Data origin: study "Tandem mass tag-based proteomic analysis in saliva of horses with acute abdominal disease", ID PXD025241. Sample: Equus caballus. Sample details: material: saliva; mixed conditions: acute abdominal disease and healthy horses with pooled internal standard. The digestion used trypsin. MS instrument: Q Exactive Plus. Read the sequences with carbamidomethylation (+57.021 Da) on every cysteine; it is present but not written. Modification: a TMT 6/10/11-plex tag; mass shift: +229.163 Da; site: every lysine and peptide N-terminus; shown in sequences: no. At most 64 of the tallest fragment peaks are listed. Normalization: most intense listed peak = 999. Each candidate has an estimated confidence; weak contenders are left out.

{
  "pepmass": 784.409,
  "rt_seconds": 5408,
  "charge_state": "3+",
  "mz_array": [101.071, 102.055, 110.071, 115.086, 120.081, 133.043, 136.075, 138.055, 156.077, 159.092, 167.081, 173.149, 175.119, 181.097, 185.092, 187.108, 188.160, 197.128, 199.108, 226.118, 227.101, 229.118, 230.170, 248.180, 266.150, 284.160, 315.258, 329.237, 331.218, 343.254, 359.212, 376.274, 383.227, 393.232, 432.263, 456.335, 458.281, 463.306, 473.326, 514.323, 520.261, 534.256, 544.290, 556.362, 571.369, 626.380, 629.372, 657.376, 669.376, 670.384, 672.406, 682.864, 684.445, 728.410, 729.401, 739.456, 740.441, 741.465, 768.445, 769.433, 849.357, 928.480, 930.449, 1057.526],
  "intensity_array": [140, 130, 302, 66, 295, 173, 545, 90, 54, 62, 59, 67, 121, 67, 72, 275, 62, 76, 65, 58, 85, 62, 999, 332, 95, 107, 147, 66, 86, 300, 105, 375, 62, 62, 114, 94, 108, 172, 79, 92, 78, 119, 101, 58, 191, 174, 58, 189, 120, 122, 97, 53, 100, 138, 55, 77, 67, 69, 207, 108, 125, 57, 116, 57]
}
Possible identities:
1) TTPAQLDSDGSYFLYSK, 85%
Monoisotopic mass: 2350.2098 Da; Cleavages seen: 6 of 16; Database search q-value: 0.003; Neutral mass: 2350.205 Da; Peptide ends: one end was not made by the enzyme; Order not shown by the fragments: P3-Q5, L6-F13, L14-Y15
Fragment ions:
230.170 → tag ion
136.075 → Y immonium
376.274 → y1
120.081 → F immonium
463.306 → y2
101.071 → Q immonium
728.410 → b5
432.263 → b2
331.218 → b1
739.456 → y4